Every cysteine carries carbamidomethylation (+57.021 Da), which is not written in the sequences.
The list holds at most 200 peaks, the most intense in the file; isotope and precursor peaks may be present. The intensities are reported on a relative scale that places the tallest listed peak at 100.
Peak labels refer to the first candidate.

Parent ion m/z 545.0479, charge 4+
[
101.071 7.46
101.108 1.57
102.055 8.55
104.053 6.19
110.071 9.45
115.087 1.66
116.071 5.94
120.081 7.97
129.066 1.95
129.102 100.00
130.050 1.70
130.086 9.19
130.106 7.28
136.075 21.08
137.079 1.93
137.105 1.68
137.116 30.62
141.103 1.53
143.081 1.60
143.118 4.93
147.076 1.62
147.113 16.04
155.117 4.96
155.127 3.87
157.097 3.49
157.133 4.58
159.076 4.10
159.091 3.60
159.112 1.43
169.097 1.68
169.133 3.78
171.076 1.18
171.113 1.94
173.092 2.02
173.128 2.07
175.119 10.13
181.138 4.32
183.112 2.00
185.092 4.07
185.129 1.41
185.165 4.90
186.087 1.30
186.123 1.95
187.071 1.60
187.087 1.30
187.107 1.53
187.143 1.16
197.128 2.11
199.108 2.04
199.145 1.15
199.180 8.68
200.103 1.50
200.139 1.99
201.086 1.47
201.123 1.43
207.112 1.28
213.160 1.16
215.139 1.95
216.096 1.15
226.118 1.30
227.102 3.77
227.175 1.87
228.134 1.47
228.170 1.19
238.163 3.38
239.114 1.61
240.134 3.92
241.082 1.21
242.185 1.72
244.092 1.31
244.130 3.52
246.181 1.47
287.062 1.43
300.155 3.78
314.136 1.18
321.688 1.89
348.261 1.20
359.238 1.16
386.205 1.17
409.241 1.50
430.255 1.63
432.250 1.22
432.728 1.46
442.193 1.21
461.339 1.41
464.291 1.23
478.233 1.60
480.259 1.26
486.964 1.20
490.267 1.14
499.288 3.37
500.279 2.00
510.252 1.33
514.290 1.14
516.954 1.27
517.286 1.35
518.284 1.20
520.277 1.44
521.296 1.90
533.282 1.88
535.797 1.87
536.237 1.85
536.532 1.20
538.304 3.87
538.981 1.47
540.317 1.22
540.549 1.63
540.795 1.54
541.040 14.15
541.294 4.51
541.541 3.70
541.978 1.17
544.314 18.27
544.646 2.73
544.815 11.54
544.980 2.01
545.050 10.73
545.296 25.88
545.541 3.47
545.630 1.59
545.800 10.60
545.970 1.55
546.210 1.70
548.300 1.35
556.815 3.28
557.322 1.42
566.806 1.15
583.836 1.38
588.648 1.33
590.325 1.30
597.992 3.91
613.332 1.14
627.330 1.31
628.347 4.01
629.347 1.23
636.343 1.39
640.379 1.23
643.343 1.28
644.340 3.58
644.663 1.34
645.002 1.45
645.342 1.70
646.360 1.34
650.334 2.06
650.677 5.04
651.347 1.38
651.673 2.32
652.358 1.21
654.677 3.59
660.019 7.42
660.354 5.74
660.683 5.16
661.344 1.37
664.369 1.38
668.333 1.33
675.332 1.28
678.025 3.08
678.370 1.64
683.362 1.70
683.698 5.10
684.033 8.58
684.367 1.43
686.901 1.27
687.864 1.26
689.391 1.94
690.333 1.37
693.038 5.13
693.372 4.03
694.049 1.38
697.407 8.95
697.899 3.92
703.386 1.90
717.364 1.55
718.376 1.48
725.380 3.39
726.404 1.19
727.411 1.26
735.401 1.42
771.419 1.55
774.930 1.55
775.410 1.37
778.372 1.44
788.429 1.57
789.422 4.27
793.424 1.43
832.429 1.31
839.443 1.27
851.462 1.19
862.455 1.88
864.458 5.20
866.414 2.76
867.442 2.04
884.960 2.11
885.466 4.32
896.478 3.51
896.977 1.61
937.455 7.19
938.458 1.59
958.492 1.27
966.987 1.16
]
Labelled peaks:
  147.11 y1
  246.18 y2
  409.24 y3
  866.41 y7
  937.46 y8
  533.28 y9^2
  775.41 y13^2
  517.29 y13^3
  839.44 y14^2
  896.48 y16^2
  597.99 y16^3
  660.02 y17^3
  683.70 y18^3
  200.14 b2
  628.35 b6
  500.28 b9^2
  556.82 b10^2
  884.96 b16^2
  590.33 b16^3
  644.66 b17^3
  129.10 y1-H2O
  130.09 y1-NH3
  228.17 y2-H2O
  520.28 y4-H2O
  778.37 y6-NH3
  183.11 b2-NH3
  548.30 b10-NH3^2
  101.11 a1
  540.55 parent-H2O^4
  540.80 parent-NH3^4
  545.05 parent^4
  101.07 imm. Q
  102.06 imm. E
  136.08 imm. Y
  159.09 imm. W
  130.11 y1-H2O iso1
  137.08 imm. Y iso1
  557.32 b10^2 iso1
  629.35 b6 iso1
  645.00 b17^3 iso1
  645.34 b17^3 iso2
  660.35 y17^3 iso1
  660.68 y17^3 iso2
  684.03 y18^3 iso1
  684.37 y18^3 iso2
  885.47 b16^2 iso1
  896.98 y16^2 iso1
  938.46 y8 iso1
Putative peptide: KAWGGKKENLKAAQEEYVK - very strong
Mods: none | Monoisotopic mass: 2176.1641 Da | Error: -0.7 ppm | Matched intensity: 39% | Bond coverage: 12 of 18 | From protein: Fructose-bisphosphate aldolase A (ALDOA, P04075) | Location: 312-330 | Taxon: Homo sapiens | Residues the ladder does not order: K7-N9, A13-E16

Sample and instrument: Sample organism: Homo sapiens. The sample: material: cell lysate; method: SILAC, Q Exactive; silac pair: MCF-10A vs MCF-7. Fragmentation | HCD.